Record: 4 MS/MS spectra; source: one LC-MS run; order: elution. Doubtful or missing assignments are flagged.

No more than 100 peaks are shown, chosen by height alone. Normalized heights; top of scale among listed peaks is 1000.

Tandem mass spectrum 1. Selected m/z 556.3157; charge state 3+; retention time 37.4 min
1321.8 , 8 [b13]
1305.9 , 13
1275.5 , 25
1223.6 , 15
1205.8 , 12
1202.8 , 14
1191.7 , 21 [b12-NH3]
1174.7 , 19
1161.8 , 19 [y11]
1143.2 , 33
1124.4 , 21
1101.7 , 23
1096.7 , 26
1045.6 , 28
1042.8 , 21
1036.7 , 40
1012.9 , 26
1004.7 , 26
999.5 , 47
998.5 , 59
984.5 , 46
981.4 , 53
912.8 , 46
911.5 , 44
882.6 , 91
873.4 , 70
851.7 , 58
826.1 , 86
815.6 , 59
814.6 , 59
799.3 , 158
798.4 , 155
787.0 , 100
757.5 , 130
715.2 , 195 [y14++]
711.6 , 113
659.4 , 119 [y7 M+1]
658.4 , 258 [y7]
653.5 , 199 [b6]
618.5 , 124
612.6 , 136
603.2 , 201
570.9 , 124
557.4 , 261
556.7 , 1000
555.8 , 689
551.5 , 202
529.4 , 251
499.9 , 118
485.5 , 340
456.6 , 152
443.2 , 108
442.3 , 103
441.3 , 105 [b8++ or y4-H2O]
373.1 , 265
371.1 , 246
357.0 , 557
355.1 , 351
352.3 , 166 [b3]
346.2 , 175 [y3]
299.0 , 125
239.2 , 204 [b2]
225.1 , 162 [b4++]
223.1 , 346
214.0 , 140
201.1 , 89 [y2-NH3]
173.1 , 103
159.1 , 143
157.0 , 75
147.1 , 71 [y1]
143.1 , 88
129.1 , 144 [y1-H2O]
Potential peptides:
- THLPGFVEQAGALKAK - 0.70
- something unlisted - 0.30

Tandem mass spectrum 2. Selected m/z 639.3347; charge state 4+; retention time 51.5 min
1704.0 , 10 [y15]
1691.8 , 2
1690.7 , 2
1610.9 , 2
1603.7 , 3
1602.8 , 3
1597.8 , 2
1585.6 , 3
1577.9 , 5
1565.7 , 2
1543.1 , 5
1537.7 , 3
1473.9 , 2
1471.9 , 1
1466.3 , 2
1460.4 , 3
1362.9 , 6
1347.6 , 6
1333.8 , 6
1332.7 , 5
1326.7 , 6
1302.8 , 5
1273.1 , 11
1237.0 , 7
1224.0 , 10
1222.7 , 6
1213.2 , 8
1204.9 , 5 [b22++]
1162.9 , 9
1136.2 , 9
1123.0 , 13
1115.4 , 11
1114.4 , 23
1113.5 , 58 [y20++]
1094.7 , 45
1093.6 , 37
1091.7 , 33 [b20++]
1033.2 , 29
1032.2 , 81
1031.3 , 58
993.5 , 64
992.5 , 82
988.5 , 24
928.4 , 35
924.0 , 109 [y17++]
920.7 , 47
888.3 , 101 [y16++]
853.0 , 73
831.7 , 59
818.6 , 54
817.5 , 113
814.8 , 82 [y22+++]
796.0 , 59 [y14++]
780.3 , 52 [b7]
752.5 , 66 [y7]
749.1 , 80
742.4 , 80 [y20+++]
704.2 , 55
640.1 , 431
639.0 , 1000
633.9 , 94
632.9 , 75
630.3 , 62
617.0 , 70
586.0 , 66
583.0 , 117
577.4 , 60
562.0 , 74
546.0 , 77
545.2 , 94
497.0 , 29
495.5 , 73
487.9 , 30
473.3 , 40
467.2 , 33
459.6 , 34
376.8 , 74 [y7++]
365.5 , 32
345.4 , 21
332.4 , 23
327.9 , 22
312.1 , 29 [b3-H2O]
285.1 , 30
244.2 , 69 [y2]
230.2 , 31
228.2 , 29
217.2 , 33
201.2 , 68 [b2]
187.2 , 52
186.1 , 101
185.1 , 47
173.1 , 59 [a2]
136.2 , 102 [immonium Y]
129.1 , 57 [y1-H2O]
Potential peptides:
- ISEYSEAAITIRGTYFPPGKEPK - 0.98
Taxon: Mus musculus | Order taken from the database: Y4-E6, T10-F16, P17-K20

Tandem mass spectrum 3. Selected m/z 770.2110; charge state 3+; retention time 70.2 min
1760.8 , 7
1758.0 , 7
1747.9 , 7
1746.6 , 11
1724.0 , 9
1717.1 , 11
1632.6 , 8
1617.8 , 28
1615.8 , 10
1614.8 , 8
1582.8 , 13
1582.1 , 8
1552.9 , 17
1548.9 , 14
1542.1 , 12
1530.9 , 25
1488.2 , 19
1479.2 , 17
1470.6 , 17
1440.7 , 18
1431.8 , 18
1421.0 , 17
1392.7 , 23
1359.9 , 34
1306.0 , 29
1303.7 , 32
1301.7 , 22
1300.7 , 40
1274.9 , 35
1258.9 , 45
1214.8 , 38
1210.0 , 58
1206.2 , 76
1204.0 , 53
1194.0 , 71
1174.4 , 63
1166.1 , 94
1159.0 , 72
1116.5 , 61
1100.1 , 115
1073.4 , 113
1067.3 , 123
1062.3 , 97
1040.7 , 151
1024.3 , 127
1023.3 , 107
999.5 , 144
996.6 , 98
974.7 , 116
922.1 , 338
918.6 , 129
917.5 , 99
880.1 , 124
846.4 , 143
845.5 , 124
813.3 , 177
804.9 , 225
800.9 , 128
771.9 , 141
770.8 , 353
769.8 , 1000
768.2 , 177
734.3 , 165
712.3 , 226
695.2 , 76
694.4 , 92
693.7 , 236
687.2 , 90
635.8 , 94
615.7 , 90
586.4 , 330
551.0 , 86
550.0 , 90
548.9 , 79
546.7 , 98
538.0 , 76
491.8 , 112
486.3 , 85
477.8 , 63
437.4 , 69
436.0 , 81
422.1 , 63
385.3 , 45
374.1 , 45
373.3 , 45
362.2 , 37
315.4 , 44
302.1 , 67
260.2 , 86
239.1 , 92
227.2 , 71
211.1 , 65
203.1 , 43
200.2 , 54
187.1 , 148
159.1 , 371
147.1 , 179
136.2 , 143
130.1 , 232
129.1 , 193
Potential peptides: none found

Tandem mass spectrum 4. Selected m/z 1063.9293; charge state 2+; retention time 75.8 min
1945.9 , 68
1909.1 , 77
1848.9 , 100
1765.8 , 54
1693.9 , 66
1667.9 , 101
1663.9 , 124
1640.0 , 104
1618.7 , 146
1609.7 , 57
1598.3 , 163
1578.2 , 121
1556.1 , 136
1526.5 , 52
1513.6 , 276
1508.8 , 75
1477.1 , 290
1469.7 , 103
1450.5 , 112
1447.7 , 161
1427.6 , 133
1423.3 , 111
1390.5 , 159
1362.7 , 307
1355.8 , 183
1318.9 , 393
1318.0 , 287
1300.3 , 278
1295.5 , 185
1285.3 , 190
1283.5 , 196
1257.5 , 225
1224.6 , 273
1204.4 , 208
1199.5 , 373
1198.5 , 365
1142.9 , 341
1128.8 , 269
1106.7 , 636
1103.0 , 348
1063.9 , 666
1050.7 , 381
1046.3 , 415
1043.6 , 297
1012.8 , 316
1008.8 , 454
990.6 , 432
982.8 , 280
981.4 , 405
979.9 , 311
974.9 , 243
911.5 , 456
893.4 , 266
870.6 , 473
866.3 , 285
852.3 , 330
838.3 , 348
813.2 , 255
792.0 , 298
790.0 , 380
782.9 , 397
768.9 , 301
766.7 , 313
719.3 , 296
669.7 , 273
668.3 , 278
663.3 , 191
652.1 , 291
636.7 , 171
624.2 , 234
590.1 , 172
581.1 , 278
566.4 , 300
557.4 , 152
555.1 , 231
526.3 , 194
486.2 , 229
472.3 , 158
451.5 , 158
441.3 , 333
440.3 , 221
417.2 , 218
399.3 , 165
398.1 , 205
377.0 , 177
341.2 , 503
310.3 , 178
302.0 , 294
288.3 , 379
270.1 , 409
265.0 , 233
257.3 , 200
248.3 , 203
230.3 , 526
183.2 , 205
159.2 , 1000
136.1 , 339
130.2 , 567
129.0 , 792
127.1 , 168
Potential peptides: not identified

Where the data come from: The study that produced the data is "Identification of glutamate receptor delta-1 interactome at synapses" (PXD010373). This one is from Mus musculus. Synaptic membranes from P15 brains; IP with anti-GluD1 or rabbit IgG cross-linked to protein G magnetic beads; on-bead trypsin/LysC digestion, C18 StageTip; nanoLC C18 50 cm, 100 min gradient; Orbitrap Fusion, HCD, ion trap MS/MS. Recorded for this sample: strain: Swiss; material: brain synaptic membrane fraction; time: postnatal day 15; extract: immunoprecipitation, on-bead tryptic digest. Cleavage enzyme: trypsin. Acquisition: HCD on Orbitrap Fusion Lumos. Fragment m/z values are accurate only to about 0.5.